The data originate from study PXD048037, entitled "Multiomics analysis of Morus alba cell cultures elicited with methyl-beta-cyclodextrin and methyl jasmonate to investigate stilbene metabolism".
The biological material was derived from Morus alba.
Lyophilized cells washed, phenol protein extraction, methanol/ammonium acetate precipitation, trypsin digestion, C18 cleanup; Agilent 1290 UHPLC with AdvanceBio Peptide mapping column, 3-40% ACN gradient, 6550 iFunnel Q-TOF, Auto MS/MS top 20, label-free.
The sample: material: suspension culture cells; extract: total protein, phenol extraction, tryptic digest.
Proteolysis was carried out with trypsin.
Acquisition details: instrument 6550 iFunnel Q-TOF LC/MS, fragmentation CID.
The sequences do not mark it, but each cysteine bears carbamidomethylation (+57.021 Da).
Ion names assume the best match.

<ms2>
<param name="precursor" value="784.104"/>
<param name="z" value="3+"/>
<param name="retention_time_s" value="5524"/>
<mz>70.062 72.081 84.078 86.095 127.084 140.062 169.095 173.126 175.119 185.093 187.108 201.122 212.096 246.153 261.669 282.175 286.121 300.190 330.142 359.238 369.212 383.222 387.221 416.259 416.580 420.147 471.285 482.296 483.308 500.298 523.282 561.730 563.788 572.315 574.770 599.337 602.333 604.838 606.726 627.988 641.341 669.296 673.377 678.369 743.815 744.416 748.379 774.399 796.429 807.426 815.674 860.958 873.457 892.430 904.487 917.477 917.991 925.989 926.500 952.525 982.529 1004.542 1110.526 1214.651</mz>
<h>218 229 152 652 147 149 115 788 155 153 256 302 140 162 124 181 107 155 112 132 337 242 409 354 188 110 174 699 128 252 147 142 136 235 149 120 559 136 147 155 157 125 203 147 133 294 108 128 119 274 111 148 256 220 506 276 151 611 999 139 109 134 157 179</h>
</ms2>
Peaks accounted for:
70.06  immonium P
72.08  immonium V
86.10  immonium L/I
169.10  internal VS-H2O
173.13  a_2
175.12  y_1
185.09  internal PS
187.11  internal VS
201.12  b_2
246.15  y_2
282.18  b_3-H2O
300.19  b_3
359.24  y_3
369.21  b_4-H2O
387.22  b_4
416.26  y_4
482.30  b_5-H2O
500.30  b_5
572.32  y_10++
602.33  y_5
673.38  y_6
744.42  y_7
873.46  y_8
917.48  y_18-NH3++
925.99  y_18++
952.53  b_10
982.53  y_19++
1214.65  y_11
What it could be:
1) TVVSIPNGPSALAVK[Carbamyl]EAAWGLAR, probability 85%
Calculated mass: 2349.2805 Da | Bond coverage: 15 of 22 | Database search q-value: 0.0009 | Measured neutral mass: 2349.290 Da | Order not shown by the fragments: T1-V2, P6-S10, A11-L12, V14-K15